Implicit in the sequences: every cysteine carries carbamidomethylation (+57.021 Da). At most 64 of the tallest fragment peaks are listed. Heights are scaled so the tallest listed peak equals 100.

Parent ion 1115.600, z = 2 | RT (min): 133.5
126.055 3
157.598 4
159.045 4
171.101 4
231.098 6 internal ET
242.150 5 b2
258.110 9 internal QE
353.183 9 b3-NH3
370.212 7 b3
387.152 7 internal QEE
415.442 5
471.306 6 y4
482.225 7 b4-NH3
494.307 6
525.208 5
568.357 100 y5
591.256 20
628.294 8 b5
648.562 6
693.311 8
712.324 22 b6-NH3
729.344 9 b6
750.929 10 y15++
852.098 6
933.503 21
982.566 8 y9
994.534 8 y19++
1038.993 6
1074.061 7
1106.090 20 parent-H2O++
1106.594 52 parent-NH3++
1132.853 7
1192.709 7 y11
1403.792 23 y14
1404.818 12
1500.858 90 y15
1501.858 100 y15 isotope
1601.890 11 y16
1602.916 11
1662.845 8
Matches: {"QLQEETPPGGPLTEALPPARK as its M+1 isotope": "90%"}
Mods: none
Formula: C98H161N27O32
Theoretical neutral mass: 2228.1801 Da
Explained intensity: 78%
Cleavages seen: 9 of 20
Protein match: NADH dehydrogenase [ubiquinone] 1 beta subcomplex subunit 9 (NDUFB9, Q9Y6M9)
Position in protein: 139-159
Protein's organism: Homo sapiens
Order not shown by the fragments: Q1-L2, P8-G10, P11-L12, T13-L16, P18-K21

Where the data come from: Source species: Homo sapiens. Conditions of this sample: strain: HEK293T; material: cells; method: Q Exactive, data-dependent MS/MS. The enzyme used for digestion was trypsin. The spectra were recorded with HCD fragmentation.